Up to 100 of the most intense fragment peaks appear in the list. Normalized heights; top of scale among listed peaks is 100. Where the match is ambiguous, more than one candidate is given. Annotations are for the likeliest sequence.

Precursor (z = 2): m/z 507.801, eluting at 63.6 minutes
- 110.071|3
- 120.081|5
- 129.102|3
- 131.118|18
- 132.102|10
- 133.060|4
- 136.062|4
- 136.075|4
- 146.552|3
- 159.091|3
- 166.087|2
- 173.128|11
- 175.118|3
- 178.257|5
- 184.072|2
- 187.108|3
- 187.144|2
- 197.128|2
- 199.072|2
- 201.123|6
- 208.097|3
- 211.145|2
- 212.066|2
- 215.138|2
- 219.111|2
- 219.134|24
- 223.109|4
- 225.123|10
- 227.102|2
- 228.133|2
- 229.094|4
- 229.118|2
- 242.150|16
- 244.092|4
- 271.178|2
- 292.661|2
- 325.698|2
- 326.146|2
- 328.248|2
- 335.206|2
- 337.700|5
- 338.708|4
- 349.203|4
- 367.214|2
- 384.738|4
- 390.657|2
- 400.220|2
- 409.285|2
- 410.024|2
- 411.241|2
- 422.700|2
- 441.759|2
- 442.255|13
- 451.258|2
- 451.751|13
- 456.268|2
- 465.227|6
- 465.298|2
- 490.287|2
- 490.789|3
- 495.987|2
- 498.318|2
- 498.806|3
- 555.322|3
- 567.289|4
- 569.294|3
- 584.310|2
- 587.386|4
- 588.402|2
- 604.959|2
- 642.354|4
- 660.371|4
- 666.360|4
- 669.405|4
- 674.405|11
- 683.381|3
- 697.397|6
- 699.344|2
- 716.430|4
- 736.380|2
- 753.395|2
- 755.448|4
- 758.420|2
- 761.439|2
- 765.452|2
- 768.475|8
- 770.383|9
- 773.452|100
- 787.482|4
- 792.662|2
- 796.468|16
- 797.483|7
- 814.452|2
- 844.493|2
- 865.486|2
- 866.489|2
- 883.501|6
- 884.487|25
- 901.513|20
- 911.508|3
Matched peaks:
132.10,y1
187.11,int VS
201.12,y2-H2O
219.13,y2
225.12,b2-NH3
242.15,b2
271.18,a3
292.66,b5^2
349.20,b6^2
442.26,b8^2
451.26,y8^2
567.29,b5-NH3
584.31,b5
587.39,y5
669.41,a6
697.40,b6
716.43,y6
755.45,y7-H2O
768.48,a7
773.45,y7
796.47,b7
865.49,b8-H2O
883.50,b8
884.49,y8-NH3
901.51,y8
Rank 1: LQGERIVSL
Match probability: 0.99
Modified residues: none
Elemental formula: C44H79N13O14
Calculated monoisotopic mass: 1013.5869 Da
Explained intensity: 54%
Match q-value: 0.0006
Protein: E3 ubiquitin-protein ligase UBR5 (UBR5, O95071)
Measured neutral mass: 1013.587 Da
Order taken from the database: none

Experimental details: Taxon: Homo sapiens. Experimental condition: clinical group: acute myeloid leukemia; extract: HLA-bound peptides (immunoprecipitation). The spectra come from peptides that were not subjected to protease digestion. Ion dissociation was performed by HCD.